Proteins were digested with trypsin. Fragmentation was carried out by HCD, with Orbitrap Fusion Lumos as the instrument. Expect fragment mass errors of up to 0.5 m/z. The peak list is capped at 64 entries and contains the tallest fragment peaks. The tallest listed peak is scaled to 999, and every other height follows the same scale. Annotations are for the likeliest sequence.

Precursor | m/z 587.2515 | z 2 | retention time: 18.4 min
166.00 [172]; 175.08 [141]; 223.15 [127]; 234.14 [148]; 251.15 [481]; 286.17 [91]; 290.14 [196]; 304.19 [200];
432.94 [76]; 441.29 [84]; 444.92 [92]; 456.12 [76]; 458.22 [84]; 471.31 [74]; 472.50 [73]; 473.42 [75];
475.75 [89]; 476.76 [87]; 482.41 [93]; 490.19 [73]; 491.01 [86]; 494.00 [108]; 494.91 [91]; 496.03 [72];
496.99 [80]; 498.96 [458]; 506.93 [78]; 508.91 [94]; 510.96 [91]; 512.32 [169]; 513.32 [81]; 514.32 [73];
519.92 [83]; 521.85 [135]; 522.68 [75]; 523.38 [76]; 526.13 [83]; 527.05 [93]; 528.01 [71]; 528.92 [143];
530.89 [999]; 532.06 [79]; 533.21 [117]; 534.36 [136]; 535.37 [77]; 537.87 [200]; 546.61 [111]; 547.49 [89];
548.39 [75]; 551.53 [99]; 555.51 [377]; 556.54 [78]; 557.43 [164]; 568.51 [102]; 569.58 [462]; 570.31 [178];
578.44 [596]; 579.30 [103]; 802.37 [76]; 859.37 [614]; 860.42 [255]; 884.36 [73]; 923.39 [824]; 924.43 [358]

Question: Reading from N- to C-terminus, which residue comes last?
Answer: Arginine, R.

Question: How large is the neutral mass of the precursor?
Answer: In daltons, 1172.488, from (m/z − 1.00728) × 2.

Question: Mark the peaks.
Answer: {"175.08": "y1", "533.21": "y4", "923.39": "y8", "530.89": "y9^2+", "251.15": "b2", "512.32": "b5", "884.36": "b8", "223.15": "a2", "290.14": "y2 or b3-H2O", "578.44": "p-H2O^2+", "924.43": "y8 isotope"}

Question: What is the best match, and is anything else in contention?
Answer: IHGGM(+15.99)EQDDR - secure, 99%

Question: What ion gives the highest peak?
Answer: Ion y9^2+ is the peak at m/z 530.89: the last 9 residues (HGGMEQDDR), charge 2+.

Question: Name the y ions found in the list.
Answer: y1, y4, y8 and y9.